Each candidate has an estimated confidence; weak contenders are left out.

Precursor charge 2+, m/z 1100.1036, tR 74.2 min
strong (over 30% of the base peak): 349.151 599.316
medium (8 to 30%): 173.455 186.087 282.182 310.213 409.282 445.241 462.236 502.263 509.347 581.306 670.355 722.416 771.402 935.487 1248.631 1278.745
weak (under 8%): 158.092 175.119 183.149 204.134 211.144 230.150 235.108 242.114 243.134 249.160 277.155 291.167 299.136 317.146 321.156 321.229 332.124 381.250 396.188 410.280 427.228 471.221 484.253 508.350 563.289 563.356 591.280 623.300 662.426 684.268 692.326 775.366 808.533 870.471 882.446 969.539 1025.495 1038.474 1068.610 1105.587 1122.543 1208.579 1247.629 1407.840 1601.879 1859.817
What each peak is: {"y2 +GK": 204.134, "y3 +S": 291.167, "y5 +PG": 445.241, "y6 +G": 502.263, "y7 +P": 599.316, "y8 +A": 670.355, "y9 +T": 771.402, "y10 +V": 870.471, "y11 +V": 969.539, "y12 +V": 1068.610, "y14 +PI": 1278.745, "b2 +NA": 186.087, "b3 +Y": 349.151, "b4 +I": 462.236, "b5 +E": 591.280, "b6 +T": 692.326, "y5-H2O": 427.228, "y6-H2O": 484.253, "y7-H2O": 581.306, "b3-NH3": 332.124, "b7-H2O": 775.366, "a2": 158.092, "a3": 321.156, "int. PI-CO": 183.149, "int. PI": 211.144, "int. TK": 230.150, "int. AY": 235.108, "int. PGS": 242.114, "int. IE": 243.134, "int. YI-CO": 249.160, "int. YI": 277.155, "int. GPGS": 299.136, "int. PIV": 310.213, "int. PGPGS": 396.188, "int. PIVV": 409.282, "int. PIVVV": 508.350}
Top candidate: NAYIETTKPIVVVTAPGPGSGK (0.99)
Explained intensity: 73%
Backbone bonds with an ion: 16 of 21
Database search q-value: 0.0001
Source protein: UPF0371 protein FN1121 (FN1121, Q8REI1)
Protein positions: 160-181
Precursor neutral mass: 2198.193 Da

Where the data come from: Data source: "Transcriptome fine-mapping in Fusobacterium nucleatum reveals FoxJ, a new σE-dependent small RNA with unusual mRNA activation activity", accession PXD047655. Sample from Fusobacterium nucleatum subsp. nucleatum ATCC 23726. Proteins were cut into peptides with trypsin. Acquisition details: instrument Orbitrap Fusion, fragmentation HCD.